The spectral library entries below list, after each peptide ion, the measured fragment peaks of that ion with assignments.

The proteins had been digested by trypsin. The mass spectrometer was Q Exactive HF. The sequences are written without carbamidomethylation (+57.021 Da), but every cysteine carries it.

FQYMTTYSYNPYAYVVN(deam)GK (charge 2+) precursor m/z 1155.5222
165.102=17%,185.092=11%,191.283=8%,204.134=40% y2
210.005=9%,210.026=19%,212.102=10% NP internal,217.137=9%
220.068=8%,226.154=8%,244.165=57%,259.107=11% b2-NH3
267.115=11%,274.336=8%,276.133=100% b2,319.160=64% y3
343.206=9%,418.226=48% y4,432.244=9%,439.195=69% b3
495.221=16% PYAY internal,517.298=38% y5,568.256=17%,593.997=10%
618.337=12%,680.359=35% y6,751.394=12% y7,752.372=11%
802.472=11%,810.331=10%,913.440=11%,917.401=10% b7-H2O
939.398=14%,969.508=52%,1011.500=50% y9,1125.540=13% y10
1126.539=14% y10 13C,1146.079=35%,1186.669=17%,1187.652=14%
1370.739=12%,1375.636=32% y12,1507.733=10%,1538.716=12% y13
1636.863=16%,1740.790=13% y15
Certainty: confident, 99%

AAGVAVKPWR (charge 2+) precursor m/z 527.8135
74.061=8%,84.045=23%,84.082=74% Imm-K-NH3,86.097=100%
101.072=21%,101.108=9% Imm-K,102.056=9%,110.072=36%
115.087=13% a2,120.081=18%,129.103=96%,130.087=29%
136.076=38%,141.067=5%,143.082=19% b2,143.118=7%
147.113=37%,157.097=7%,157.134=14%,159.077=40%
171.150=9%,173.129=14%,175.119=23% y1,183.114=8%
183.150=12%,185.166=5%,186.125=5%,187.072=22%
187.108=15%,199.182=5%,200.103=28% b3,201.124=24%
211.321=8%,228.135=12% AGV internal,240.135=5%,258.145=13%
271.145=5%,271.177=25% a4,275.172=9%,283.140=24%
299.172=12% b4,341.256=8%,354.214=9%,378.729=21% y6^2
382.207=11%,438.236=10%,456.776=16% y8^2,458.252=33% y3
492.293=10% y9^2,504.257=10%,586.348=24% y4,622.355=9%
641.333=14%,667.321=30%,685.414=22% y5,693.388=10%
713.397=38%,752.408=13%,756.451=55% y6,780.411=27%
812.456=8%,825.455=5%,867.445=8%,912.535=13% y8
Certainty: confident, 99%

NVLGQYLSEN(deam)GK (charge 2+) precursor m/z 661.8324
101.071=10% Imm-Q,102.055=9% Imm-E,104.053=5%,110.072=26%
120.081=68%,127.087=6%,129.102=46% y1-H2O,130.086=11% y1-NH3
136.076=56% Imm-Y,141.102=11%,147.113=23% y1,159.076=10%
159.092=15%,165.102=22%,169.097=15%,169.134=5%
173.128=13% LS-CO internal,175.118=21%,178.053=5%,185.165=11% VL-CO internal
186.088=10% GQ internal,186.123=100% a2,187.071=6%,187.107=5% y2-NH3
187.144=14%,191.117=5%,193.098=5%,197.129=5%
201.087=6%,201.123=10% LS internal,204.133=14% y2,207.112=15%
210.025=10%,213.160=4% VL internal,214.118=51% b2,215.139=15%
226.083=4%,226.118=6%,235.108=4%,243.109=5%
244.165=11%,260.106=5%,292.130=5% QY internal,299.170=6% LGQ internal
307.144=4%,308.107=12%,319.162=12% y3,327.204=5% b3
342.129=5%,448.202=5% y4,535.236=20% y5,550.284=4%
648.320=14% y6,694.326=6%,811.376=12% y7,851.414=16%
874.456=15%,901.462=12%,939.439=4% y8,959.529=4%
996.459=23% y9,1008.493=5%,1014.482=5%,1109.552=20% y10
Certainty: confident, 99%